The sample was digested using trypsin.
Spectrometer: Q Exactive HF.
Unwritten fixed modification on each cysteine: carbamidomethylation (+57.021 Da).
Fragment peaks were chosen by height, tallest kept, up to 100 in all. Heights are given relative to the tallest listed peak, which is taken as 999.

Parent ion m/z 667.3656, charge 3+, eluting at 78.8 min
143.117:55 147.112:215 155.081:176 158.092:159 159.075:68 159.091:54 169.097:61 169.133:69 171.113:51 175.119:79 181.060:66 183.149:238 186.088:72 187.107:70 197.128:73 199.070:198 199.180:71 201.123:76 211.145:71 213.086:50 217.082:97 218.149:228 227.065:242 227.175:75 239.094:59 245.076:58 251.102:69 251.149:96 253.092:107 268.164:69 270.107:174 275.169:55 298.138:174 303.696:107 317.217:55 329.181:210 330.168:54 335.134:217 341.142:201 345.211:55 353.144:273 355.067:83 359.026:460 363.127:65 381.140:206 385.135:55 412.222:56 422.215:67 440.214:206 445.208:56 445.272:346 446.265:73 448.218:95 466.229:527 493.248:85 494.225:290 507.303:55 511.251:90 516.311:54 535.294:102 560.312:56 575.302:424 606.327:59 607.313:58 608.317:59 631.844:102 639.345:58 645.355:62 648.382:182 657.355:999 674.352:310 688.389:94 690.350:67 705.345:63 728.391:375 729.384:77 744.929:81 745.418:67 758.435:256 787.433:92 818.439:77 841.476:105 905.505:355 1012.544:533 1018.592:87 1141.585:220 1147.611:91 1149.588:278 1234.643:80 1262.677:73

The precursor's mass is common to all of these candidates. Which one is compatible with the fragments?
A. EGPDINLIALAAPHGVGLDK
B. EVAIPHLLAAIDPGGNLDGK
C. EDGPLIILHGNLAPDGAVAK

(C)

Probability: 0.99
Interpreted peaks: 143.117 = internal AV-CO | 147.112 = y1 | 155.081 = internal GP | 169.097 = internal AP | 171.113 = internal AV | 183.149 = internal PL-CO | 199.180 = internal LI-CO | 201.123 = y2-NH3 | 211.145 = internal PL | 213.086 = internal PD | 217.082 = a2 | 218.149 = y2 | 227.065 = b2-H2O | 227.175 = internal LI | 245.076 = b2 | 251.149 = internal LH | 268.164 = internal GPL | 270.107 = internal DGP | 317.217 = y3 | 329.181 = y7²⁺ | 341.142 = internal APDG | 381.140 = b4-H2O | 422.215 = internal LHGN | 440.214 = internal PDGAV | 445.272 = y5 | 494.225 = b5-H2O | 511.251 = internal PDGAVA | 575.302 = y12²⁺ | 607.313 = b6-H2O | 631.844 = y13²⁺ | 639.345 = y7-H2O | 657.355 = y7 | 688.389 = y14²⁺ | 728.391 = y8 | 744.929 = y15²⁺ | 841.476 = y9 | 1012.544 = y11 | 1149.588 = y12 | 1262.677 = y13